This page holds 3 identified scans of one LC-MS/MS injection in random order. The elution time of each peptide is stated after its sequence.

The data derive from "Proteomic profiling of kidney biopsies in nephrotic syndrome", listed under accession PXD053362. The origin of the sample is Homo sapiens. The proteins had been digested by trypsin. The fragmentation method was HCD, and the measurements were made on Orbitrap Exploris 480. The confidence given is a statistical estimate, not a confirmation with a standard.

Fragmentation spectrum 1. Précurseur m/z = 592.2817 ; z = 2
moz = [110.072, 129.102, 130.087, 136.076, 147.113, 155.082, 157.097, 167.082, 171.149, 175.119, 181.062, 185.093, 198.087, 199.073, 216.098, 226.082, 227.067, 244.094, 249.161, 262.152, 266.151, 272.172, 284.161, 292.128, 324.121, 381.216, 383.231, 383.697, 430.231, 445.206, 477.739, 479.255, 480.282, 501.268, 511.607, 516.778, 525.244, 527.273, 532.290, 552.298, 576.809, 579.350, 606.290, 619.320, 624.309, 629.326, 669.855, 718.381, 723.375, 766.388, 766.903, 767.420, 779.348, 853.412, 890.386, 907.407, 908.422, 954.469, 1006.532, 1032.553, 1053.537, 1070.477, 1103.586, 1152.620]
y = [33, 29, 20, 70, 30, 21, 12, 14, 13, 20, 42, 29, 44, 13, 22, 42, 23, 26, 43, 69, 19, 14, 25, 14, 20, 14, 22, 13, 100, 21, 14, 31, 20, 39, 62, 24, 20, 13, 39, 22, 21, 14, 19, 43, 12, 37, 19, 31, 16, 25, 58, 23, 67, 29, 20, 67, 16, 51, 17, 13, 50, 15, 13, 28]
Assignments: 136.076 [Imm-Y], 907.407 [y7], 779.348 [y6], 249.161 [a2], 619.320 [y5], 532.290 [y4], 445.206 [y7-H2O 2+], 175.119 [y1], 890.386 [y7-NH3], 1070.477 [y8]
Peptide: IYQC[Carbamidomethyl]SPPYR
Assignment confidence: 0.99
Probably co-isolated: QDPPSVVVTSHQAPGEK/3 at m/z 592.64, with 147.113 [y1], 244.094 [b2], 430.231 [y4], 501.268 [y5], 629.326 [y6], 766.388 [y7], 853.412 [y8], 954.469 [y9], 1053.537 [y10]
RT: 33.9 min

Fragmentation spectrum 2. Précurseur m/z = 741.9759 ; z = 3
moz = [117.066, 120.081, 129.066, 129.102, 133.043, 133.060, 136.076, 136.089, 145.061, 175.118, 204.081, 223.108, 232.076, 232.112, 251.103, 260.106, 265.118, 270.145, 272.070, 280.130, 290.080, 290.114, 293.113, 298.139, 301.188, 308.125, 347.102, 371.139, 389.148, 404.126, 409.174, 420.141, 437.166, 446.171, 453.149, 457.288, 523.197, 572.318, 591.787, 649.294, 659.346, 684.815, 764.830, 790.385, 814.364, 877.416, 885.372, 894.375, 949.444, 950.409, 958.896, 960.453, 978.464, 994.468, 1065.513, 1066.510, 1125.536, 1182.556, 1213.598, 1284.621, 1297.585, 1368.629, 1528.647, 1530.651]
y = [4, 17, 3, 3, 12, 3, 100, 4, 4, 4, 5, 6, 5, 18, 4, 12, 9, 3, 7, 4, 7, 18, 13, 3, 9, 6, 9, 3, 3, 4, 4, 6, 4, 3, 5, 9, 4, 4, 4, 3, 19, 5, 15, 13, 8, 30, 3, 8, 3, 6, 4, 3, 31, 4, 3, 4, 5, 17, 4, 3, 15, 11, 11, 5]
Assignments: 136.076 [Imm-Y], 978.464 [y9], 877.416 [y8], 659.346 [y6], 232.112 [C[Carbamidomethyl]V-CO internal], 290.114 [b3-H2O], 1182.556 [y11], 120.081 [Imm-F], 1297.585 [y12], 764.830 [y14 2+], 293.113 [YE internal], 790.385 [y7], 260.106 [C[Carbamidomethyl]V internal], 133.043 [Imm-C(cam)], 1368.629 [y13], 1528.647 [y14], 457.288 [y4], 301.188 [y3], 265.118 [YE-CO internal], 347.102 [C[Carbamidomethyl]AD internal], 894.375 [y16 2+], 814.364 [y15 2+], 272.070 [EC[Carbamidomethyl]-H2O internal], 290.080 [EC[Carbamidomethyl] internal], 308.125 [b3], 223.108 [SY-CO internal], 232.076 [C[Carbamidomethyl]A internal], 684.815 [y13 2+], 1125.536 [y10], 204.081 [C[Carbamidomethyl]A-CO internal], 958.896 [y17 2+], 437.166 [b4], 280.130 [a3], 591.787 [y11 2+], 409.174 [a4], 145.061 [b2], 404.126 [C[Carbamidomethyl]ADG internal], 117.066 [a2], 251.103 [SY internal], 572.318 [y5], 129.102 [y1-H2O], 389.148 [EC[Carbamidomethyl]V internal], 371.139 [EC[Carbamidomethyl]V-H2O internal], 649.294 [y12 2+], 446.171 [VC[Carbamidomethyl]AD internal], 960.453 [y9-H2O], 885.372 [y16-H2O 2+]
Peptide: GSYEC[Carbamidomethyl]VC[Carbamidomethyl]ADGFTSMSDRPGK
Assignment confidence: 0.99
RT: 50.3 min

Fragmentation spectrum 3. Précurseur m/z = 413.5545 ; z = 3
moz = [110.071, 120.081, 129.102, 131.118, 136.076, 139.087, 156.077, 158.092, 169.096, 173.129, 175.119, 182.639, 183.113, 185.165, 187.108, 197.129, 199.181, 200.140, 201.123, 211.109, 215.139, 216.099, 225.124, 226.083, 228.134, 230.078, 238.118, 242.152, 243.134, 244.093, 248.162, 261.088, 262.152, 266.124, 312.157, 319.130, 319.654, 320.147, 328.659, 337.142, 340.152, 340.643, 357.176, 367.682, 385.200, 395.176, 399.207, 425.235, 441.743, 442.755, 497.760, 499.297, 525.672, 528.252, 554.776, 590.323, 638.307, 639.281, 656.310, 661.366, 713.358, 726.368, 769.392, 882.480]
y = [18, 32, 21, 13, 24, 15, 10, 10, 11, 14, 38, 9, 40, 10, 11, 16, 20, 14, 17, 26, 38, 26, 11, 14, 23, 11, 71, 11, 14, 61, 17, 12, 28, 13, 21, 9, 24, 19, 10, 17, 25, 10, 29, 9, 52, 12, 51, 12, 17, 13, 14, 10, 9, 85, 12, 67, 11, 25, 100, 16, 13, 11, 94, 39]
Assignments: 656.310 [y5], 769.392 [y6], 528.252 [y4], 244.093 [NE internal], 385.200 [y6 2+], 399.207 [y3], 882.480 [y7], 215.139 [EL-CO internal], 175.119 [y1], 357.176 [b3], 262.152 [y2], 216.099 [NE-CO internal], 211.109 [b2-NH3], 639.281 [y5-NH3], 340.152 [b3-NH3], 319.654 [y5-H2O 2+], 228.134 [b2], 320.147 [y5-NH3 2+], 110.071 [Imm-H], 441.743 [y7 2+], 200.140 [a2], 243.134 [EL internal], 226.083 [NE-H2O internal], 554.776 [y9-NH3 2+], 225.124 [EL-H2O internal], 638.307 [y5-H2O], 242.152 [LQ internal], 158.092 [y1-NH3], 328.659 [y5 2+]
Peptide: LNELLQEHSR
Assignment confidence: 0.99
RT: 31.8 min